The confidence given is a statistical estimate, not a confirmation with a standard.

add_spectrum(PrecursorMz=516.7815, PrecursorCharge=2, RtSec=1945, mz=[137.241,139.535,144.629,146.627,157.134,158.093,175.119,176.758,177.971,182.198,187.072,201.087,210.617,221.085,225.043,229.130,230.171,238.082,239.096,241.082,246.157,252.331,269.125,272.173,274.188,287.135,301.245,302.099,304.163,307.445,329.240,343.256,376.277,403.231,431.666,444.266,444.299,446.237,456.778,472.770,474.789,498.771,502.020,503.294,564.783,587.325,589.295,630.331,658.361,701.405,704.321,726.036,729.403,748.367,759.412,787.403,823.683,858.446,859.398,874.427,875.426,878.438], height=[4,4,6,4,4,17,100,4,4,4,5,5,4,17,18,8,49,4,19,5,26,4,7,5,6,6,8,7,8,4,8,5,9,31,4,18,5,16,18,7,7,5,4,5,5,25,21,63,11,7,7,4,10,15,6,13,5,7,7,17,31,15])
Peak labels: 175.119 = y1 | 304.163 = y2 | 403.231 = y3 | 589.295 = y5 | 704.321 = y6 | 329.240 = b1 | 444.266 = b2 | 630.331 = b4 | 729.403 = b5 | 858.446 = b6 | 158.093 = y1-NH3 | 287.135 = y2-NH3 | 301.245 = a1 | 701.405 = a5 | 302.099 = internal DAD | 230.171 = cleaved tag
Peptide: [+229.1629]-VDADVER
Conf.: strong, 90%
Lower-ranked matches: none in contention
Molecular formula: C40[13C]4H74N11[15N]O16 | Calculated mass: 1031.5450 Da | Mass error: +3.3 ppm | Intensity explained: 47% | Backbone bonds with an ion: 5 of 6 | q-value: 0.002 | Organism: Mus musculus | Order not fixed by the main ion series: A3-D4

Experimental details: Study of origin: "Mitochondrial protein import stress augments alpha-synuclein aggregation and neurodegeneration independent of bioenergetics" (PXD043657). Organism: Mus musculus. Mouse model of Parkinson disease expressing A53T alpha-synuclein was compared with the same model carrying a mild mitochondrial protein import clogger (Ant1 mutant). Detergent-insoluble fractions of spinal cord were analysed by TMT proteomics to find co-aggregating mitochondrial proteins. Experimental condition: material: spinal cord, Triton X-100 insoluble fraction; extract: 0.5% Triton X-100 insoluble fraction. The digestion used trypsin. Mass spectrometer used: Orbitrap Fusion Lumos.